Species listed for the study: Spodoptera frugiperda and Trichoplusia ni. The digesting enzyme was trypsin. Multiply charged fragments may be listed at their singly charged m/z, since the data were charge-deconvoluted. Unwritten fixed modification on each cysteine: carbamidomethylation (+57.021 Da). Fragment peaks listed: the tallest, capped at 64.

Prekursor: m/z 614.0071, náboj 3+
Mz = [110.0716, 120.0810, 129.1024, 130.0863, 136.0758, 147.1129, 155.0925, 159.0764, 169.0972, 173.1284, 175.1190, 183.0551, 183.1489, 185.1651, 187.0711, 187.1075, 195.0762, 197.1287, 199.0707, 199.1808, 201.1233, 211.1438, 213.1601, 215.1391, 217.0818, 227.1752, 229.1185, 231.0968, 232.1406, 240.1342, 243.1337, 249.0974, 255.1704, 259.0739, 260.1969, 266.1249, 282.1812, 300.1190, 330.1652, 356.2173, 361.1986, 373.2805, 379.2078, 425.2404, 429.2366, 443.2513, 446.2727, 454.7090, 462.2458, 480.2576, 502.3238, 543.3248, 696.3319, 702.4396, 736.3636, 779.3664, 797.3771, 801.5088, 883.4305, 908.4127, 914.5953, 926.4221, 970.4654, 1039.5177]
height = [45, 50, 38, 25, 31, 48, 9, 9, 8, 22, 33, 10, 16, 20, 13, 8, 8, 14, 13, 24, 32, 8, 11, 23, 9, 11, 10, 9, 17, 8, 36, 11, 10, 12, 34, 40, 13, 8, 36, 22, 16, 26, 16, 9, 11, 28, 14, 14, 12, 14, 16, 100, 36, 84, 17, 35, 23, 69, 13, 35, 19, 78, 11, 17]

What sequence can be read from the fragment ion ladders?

The precursor has m/z 614.0071 and charge 3+, which gives a neutral mass of 1838.999 Da.

For the y series, read from the C-terminus and start from water plus a proton (19.018):
y1 147.1129: +128.0951 = K
y2 260.1969: +113.0840 = L/I
y3 373.2805: +113.0836 = L/I
y4 502.3238: +129.0433 = E
y6 702.4396: +200.1158 = a gap consistent with L/I + S, or T + V
y7 801.5088: +99.0692 = V
y8 914.5953: +113.0865 = L/I
Intact peptide (MH+) less the final y ion: 925.41 = an open gap

b ladder, starting at 1.007 for a proton, read from the N-terminus:
b2 266.1249: +265.1176 = a gap consistent with H + Q
b3 379.2078: +113.0829 = L/I
b4 480.2576: +101.0498 = T
b6 696.3319: +216.0743 = a gap consistent with D + T, or E + S
b7 797.3771: +101.0452 = T
b8 926.4221: +129.0450 = E

Partial sequence: <gap 265.1176>LT<gap 216.0743>TELV<gap 200.1158>ELLK. Read L as L or I.

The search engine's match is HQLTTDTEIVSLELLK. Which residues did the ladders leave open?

Gap 265.1176 -> HQ (265.117)
Gap 216.0743 -> TD (216.075)
Gap 200.1158 -> SL (200.116)
Whole peptide: calculated 1838.999 Da, measured 1838.999.

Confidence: 99%
Fragment ions: {"imm. H": 110.07, "y1-18": 129.10, "y1-17": 130.09, "y1": 147.11, "internal-VS-18": 169.10, "internal-SL-28": 173.13, "internal-IV-28": 185.17, "internal-VS": 187.11, "internal-LT-18": 197.13, "internal-TD-18": 199.07, "internal-LL-28": 199.18, "internal-SL": 201.12, "internal-IV": 213.16, "internal-LT": 215.14, "internal-TD": 217.08, "internal-LL": 227.18, "internal-TE": 231.10, "internal-EI": 243.13, "b2-17": 249.10, "y2": 260.20, "b2": 266.12, "internal-SLE": 330.17, "internal-LEL": 356.22, "b3-18": 361.20, "y3": 373.28, "b3": 379.21, "internal-EIVS": 429.24, "internal-TEIV": 443.25, "b8-18(2+)": 454.71, "b4-18": 462.25, "b4": 480.26, "y4": 502.32, "b6": 696.33, "y6": 702.44, "b7-18": 779.37, "b7": 797.38, "y7": 801.51, "b8-18": 908.41, "y8": 914.60, "b8": 926.42}